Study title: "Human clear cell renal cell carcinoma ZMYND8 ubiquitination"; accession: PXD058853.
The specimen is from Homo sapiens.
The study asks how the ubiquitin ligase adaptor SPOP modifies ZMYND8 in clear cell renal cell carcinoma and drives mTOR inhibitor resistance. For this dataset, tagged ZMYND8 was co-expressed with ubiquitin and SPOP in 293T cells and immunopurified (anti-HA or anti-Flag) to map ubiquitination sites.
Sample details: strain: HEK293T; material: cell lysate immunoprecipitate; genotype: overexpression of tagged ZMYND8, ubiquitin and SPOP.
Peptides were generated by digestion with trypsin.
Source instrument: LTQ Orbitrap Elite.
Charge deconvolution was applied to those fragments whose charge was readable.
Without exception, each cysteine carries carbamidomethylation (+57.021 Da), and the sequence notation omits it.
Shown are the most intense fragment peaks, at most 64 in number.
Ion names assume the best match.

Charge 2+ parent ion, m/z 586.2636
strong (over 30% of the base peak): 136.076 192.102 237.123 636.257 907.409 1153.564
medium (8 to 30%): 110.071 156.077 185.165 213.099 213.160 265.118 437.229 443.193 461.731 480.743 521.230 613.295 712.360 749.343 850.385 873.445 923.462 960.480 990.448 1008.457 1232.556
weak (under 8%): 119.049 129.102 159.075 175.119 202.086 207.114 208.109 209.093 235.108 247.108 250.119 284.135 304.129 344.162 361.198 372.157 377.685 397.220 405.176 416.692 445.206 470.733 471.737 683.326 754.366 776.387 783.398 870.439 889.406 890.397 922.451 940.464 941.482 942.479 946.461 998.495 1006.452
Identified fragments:
  175.119 y1
  361.198 y2
  521.230 y3
  636.257 y4
  749.343 y5
  850.385 y6
  907.409 y7
  1008.457 y8
  265.118 b2
  416.692 y6-H2O++
  889.406 y7-H2O
  445.206 y7-H2O++
  990.448 y8-H2O
  247.108 b2-H2O
  304.129 b3-H2O
  405.176 b4-H2O
  237.123 a2
  159.075 internal TG
  136.076 imm. Y
Candidate peptides:
* YTGTLDCWR (firm)
PTMs: only the fixed ones; Elemental formula: C51H74N14O16S; Monoisotopic mass: 1170.5128 Da; Precursor mass error: -0.1 ppm; Share of listed intensity explained: 51%; Bonds covered: 8 of 8; Protein's organism: Homo sapiens; Precursor neutral mass: 1170.513 Da; Termini: one end was not made by the enzyme; Order not fixed by the main ion series: none